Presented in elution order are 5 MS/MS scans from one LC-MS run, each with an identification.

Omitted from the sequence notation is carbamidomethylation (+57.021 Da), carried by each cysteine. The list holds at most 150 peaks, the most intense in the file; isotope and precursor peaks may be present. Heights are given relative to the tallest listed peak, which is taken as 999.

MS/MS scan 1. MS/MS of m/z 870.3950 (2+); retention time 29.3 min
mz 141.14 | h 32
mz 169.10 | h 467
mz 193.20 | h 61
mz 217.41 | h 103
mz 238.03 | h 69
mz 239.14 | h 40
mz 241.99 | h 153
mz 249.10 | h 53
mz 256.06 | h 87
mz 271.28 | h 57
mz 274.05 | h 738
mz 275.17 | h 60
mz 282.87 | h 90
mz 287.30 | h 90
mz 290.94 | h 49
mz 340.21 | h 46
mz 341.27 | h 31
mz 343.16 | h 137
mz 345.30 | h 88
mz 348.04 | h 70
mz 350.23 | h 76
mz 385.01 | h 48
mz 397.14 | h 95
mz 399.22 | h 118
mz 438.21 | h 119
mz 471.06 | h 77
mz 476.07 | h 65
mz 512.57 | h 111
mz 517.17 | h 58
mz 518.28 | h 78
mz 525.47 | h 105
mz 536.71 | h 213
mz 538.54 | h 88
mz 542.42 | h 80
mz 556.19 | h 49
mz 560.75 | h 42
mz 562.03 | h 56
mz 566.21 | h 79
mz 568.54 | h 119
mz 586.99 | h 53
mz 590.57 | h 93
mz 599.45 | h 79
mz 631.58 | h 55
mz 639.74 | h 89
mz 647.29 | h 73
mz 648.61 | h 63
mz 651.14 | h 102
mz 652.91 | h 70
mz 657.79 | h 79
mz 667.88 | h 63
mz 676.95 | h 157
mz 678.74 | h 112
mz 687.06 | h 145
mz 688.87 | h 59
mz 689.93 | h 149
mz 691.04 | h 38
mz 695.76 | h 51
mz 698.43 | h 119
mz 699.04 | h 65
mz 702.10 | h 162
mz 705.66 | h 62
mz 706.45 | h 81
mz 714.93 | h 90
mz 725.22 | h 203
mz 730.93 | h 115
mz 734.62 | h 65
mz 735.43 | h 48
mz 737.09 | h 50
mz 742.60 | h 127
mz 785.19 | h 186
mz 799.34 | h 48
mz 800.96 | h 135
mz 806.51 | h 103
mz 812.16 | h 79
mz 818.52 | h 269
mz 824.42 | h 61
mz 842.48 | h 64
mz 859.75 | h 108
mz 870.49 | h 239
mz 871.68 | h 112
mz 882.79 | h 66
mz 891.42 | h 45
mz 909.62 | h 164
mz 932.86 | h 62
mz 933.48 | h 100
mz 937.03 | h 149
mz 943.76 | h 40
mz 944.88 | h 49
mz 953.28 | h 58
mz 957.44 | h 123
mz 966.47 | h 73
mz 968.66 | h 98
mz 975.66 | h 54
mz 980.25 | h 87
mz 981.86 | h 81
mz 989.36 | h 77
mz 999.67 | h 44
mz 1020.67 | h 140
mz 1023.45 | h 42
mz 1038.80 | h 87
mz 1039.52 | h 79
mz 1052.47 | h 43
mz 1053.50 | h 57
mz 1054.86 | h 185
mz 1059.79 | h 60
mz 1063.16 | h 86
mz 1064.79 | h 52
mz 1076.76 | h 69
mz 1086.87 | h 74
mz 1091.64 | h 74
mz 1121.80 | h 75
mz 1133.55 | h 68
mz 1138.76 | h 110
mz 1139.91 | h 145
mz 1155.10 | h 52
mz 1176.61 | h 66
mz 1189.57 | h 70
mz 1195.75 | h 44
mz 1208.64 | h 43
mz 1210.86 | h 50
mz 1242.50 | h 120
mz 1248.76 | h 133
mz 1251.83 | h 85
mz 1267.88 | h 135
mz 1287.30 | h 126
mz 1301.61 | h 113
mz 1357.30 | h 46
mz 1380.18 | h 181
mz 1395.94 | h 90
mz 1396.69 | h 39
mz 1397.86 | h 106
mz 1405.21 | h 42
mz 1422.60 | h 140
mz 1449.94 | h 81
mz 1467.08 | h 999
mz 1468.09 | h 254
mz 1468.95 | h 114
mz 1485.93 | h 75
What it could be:
1. GAGGTAVHEEETQQAPAS: 99%
Mass error: -0.2 ppm; Matched intensity: 22%; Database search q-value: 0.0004; Protein's organism: Deinococcus radiodurans
Peak assignments: y3 274.05, y4 345.30, y16++ 806.51, b10 909.62, b11-H2O 1020.67, b11 1038.80, b12-H2O 1121.80, b12 1139.91, b13 1267.88, b14 1395.94, b15-NH3 1449.94, b15 1467.08, b15 isotope 1468.09

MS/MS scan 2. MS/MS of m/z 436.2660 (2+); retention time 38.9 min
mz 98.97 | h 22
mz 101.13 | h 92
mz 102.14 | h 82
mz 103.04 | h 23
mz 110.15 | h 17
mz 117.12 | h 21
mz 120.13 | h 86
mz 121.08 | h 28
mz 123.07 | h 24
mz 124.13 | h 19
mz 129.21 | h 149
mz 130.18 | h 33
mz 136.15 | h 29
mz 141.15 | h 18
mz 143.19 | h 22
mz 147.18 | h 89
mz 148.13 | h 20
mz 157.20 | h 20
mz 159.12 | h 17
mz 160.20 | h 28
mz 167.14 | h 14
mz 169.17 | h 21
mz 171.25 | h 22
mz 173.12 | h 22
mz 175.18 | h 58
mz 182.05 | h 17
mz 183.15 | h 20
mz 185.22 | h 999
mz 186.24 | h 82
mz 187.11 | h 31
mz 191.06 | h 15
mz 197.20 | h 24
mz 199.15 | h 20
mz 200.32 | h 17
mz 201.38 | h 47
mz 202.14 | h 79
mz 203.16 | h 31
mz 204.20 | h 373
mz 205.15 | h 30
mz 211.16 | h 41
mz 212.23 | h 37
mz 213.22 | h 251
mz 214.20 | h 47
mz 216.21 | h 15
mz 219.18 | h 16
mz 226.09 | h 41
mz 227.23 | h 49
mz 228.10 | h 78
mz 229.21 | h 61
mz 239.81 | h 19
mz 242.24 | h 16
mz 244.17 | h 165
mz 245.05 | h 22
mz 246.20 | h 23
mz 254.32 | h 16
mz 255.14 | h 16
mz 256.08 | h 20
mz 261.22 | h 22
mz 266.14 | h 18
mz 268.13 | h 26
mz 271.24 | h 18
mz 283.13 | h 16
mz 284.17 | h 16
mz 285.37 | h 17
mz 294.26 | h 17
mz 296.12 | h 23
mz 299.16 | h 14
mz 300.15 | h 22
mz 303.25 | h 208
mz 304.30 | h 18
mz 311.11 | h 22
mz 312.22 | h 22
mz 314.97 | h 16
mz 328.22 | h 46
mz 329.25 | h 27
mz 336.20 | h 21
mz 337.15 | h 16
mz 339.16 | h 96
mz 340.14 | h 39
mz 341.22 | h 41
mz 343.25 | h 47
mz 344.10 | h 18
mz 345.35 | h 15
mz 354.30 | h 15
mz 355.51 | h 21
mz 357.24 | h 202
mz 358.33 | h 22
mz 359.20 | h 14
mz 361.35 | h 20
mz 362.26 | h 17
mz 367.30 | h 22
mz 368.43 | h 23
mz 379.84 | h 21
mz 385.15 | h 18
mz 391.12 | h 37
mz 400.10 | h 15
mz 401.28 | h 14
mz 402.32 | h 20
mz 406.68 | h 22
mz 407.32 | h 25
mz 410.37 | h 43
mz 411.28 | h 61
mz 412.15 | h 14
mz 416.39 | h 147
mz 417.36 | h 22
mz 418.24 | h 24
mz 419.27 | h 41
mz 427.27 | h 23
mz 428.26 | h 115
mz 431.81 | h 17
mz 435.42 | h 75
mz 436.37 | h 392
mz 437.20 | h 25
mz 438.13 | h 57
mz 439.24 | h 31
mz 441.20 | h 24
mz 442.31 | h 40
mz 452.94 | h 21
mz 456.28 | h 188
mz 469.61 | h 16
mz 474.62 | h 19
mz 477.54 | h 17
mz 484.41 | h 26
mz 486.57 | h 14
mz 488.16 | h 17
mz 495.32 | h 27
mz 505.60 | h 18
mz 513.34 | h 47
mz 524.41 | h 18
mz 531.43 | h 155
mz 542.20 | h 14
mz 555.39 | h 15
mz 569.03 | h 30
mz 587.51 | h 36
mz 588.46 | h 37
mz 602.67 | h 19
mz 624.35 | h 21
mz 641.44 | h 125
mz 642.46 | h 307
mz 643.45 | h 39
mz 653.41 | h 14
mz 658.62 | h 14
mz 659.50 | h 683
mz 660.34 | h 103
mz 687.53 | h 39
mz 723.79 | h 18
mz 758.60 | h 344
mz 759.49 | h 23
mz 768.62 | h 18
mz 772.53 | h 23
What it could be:
1. IVQDLVGK: 99%
Mass error: -0.0 ppm; Matched intensity: 49%; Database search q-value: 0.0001; Protein's organism: Deinococcus radiodurans
Peak assignments: y1-H2O 129.21, y1 147.18, a2 185.22, y2 204.20, b2 213.22, y3 303.25, b3 341.22, y4 416.39, y4 isotope 417.36, b4 456.28, y5-H2O 513.34, y5 531.43, y6-H2O 641.44, y6-NH3 642.46, y6-NH3 isotope 643.45, y6 659.50, y6 isotope 660.34, y7 758.60, y7 isotope 759.49

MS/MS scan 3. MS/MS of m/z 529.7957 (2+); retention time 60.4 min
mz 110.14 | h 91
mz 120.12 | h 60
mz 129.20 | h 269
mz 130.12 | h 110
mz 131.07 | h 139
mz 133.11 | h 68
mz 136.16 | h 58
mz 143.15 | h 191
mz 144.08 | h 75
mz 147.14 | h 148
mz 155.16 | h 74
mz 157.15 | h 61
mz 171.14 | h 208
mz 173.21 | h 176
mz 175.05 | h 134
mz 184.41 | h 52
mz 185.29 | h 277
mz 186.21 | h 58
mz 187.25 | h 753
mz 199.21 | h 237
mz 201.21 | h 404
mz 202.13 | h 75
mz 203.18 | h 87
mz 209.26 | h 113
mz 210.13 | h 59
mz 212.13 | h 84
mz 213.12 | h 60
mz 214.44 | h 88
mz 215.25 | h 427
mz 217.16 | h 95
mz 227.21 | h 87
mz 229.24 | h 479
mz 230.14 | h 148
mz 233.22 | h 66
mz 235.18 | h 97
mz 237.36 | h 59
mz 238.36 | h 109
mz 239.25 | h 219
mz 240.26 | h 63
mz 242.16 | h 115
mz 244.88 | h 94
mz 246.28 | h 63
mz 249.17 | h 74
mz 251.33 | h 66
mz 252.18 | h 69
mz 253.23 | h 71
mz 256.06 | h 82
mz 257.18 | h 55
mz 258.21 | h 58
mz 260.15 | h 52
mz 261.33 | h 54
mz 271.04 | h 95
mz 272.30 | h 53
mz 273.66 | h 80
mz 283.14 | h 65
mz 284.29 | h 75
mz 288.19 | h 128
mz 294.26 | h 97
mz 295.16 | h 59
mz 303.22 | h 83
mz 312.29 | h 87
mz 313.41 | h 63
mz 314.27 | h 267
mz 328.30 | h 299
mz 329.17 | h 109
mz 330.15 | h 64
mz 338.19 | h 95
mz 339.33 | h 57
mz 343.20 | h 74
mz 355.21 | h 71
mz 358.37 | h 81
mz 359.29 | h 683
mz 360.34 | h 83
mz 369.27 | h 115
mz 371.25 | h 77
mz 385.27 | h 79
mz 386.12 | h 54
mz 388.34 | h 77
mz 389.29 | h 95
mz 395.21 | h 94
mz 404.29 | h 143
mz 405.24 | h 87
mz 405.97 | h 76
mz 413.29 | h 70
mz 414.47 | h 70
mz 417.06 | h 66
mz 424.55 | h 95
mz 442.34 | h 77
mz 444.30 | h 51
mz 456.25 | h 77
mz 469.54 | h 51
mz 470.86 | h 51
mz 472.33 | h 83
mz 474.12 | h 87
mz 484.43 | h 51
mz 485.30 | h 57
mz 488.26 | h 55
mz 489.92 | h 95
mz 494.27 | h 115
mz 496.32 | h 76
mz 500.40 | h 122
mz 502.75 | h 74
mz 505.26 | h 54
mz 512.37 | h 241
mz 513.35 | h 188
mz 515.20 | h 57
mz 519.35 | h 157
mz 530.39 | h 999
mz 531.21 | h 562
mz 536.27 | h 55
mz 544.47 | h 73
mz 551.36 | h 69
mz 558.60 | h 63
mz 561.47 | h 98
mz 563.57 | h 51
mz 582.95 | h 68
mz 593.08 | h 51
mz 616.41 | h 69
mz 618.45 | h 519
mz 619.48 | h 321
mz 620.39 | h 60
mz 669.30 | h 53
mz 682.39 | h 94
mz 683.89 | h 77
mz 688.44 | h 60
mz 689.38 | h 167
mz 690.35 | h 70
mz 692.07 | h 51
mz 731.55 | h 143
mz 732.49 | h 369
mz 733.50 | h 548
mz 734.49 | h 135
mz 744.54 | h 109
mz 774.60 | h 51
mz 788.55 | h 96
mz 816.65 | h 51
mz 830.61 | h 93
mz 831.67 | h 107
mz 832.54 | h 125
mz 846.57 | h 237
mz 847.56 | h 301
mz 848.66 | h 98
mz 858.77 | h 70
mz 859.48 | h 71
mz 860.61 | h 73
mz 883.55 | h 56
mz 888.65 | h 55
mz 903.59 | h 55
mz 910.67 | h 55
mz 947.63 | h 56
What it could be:
1. DLVIVDTAGR: 90%
Mass error: +0.1 ppm; Matched intensity: 13%; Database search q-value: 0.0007; Protein's organism: Deinococcus radiodurans
Peak assignments: y1 175.05, a2 201.21, b2 229.24, y3 303.22, b3 328.30, y4 404.29, y5 519.35, y6 618.45, y7 731.55, y8 830.61

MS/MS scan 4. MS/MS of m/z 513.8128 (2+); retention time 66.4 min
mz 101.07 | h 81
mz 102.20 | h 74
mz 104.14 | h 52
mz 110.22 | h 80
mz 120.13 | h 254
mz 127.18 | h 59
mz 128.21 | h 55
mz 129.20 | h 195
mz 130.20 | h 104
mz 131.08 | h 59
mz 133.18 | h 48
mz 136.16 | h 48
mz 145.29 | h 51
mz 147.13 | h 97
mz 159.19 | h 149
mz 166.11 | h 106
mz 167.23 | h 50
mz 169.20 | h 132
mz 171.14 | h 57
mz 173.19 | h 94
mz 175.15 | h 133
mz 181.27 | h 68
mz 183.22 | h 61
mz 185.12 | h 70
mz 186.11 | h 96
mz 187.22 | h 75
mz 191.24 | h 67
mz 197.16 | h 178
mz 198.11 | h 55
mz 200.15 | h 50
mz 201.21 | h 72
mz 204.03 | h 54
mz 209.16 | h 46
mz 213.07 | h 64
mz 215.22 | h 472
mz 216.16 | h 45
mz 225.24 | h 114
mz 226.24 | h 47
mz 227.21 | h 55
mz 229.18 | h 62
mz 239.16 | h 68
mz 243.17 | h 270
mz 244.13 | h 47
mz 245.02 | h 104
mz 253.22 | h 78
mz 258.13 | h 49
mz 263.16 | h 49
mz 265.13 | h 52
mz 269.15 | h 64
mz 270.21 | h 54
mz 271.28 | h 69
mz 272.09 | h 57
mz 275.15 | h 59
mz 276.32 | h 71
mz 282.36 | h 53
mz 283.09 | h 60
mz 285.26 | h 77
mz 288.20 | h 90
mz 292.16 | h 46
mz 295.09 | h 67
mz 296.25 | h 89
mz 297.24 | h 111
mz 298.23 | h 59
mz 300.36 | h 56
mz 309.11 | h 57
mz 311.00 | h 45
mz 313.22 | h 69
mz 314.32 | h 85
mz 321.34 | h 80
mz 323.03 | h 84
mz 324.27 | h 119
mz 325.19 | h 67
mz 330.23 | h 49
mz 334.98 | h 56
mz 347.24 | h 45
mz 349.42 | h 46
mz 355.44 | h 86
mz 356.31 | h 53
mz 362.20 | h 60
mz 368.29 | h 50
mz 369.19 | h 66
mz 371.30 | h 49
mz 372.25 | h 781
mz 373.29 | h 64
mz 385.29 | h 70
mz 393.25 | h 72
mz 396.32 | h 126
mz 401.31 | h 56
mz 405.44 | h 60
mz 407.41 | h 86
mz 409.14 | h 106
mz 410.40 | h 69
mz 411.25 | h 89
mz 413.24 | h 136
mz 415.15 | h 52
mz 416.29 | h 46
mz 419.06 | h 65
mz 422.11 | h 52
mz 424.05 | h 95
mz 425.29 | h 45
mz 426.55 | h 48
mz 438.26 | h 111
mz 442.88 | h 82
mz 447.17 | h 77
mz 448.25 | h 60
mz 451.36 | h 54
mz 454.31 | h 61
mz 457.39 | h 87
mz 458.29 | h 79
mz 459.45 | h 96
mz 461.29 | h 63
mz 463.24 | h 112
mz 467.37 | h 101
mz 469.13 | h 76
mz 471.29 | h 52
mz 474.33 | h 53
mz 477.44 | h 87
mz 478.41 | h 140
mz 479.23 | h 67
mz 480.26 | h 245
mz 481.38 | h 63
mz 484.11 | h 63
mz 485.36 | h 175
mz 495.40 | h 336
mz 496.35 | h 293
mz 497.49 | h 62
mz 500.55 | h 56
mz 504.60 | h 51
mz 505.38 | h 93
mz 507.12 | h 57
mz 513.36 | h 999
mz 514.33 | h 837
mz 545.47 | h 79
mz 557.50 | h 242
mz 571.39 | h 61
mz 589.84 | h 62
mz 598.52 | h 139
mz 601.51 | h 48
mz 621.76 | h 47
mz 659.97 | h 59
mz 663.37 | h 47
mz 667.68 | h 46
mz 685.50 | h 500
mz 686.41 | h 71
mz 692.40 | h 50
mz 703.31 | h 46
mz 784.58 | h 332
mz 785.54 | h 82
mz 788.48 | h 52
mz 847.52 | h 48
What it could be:
1. EIVSLLPAGK: 99%
Mass error: -1.0 ppm; Matched intensity: 24%; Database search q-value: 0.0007; Protein's organism: Deinococcus radiodurans
Peak assignments: y1-H2O 129.20, y1 147.13, a2 215.22, b2-H2O 225.24, b2 243.17, y3 275.15, a3 314.32, b3-H2O 324.27, y4 372.25, y4 isotope 373.29, a4 401.31, b4-H2O 411.25, y5 485.36, y6 598.52, y7 685.50, y7 isotope 686.41, y8 784.58, y8 isotope 785.54

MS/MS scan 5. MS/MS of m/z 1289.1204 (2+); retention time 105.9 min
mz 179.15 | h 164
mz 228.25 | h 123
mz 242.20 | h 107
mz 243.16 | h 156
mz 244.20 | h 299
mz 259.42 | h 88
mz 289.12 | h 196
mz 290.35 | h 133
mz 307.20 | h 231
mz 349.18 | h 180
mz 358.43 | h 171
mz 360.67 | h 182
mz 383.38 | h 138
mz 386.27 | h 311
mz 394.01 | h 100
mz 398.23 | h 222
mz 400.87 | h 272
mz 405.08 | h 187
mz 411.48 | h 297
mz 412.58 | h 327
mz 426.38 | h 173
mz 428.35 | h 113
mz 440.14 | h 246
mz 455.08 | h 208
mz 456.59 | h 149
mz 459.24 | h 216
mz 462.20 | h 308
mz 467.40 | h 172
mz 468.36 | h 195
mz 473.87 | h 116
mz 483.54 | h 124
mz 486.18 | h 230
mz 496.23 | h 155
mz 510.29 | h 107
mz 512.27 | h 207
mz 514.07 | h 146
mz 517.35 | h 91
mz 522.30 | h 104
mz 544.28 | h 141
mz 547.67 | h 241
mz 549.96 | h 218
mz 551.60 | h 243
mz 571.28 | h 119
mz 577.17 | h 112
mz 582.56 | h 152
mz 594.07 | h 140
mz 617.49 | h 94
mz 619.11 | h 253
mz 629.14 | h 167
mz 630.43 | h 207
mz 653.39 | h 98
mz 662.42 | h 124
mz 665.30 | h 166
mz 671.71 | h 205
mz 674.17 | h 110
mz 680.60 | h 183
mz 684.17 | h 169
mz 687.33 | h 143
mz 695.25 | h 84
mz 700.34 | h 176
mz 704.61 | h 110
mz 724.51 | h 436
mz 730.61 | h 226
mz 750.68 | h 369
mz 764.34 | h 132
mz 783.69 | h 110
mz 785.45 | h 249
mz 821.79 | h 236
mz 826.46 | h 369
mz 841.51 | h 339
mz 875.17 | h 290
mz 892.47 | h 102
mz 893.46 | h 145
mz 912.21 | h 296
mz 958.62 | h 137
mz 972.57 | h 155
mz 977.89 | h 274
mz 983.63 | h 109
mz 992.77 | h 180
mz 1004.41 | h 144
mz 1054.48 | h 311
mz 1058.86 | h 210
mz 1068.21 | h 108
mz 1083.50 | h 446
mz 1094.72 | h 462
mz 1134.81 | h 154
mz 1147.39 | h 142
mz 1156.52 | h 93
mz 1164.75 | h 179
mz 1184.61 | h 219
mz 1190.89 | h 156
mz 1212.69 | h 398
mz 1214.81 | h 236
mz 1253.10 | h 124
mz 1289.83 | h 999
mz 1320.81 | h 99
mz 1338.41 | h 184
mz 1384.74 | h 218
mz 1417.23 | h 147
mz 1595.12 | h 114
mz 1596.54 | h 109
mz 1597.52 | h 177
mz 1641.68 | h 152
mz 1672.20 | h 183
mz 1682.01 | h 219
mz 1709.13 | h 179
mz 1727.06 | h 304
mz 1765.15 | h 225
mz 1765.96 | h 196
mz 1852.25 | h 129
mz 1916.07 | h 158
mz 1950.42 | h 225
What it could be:
1. AAGGEIGDAAGIADEDLTEAAQYGIAK: 90%
Mass error: +0.8 ppm; Matched intensity: 12%; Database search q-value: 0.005; Protein's organism: Deinococcus radiodurans
Peak assignments: b5 386.27, y5 551.60, b8-H2O 653.39, b8 671.71, b9-H2O 724.51, y7 750.68, y8 821.79, b12 983.63, y11 1164.75, y15 1595.12, y17 1765.15, y17 isotope 1765.96

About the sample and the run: Protein digestion was performed with trypsin. How were the ions fragmented? By HCD. The fragment scans are low resolution (about ±0.5 m/z).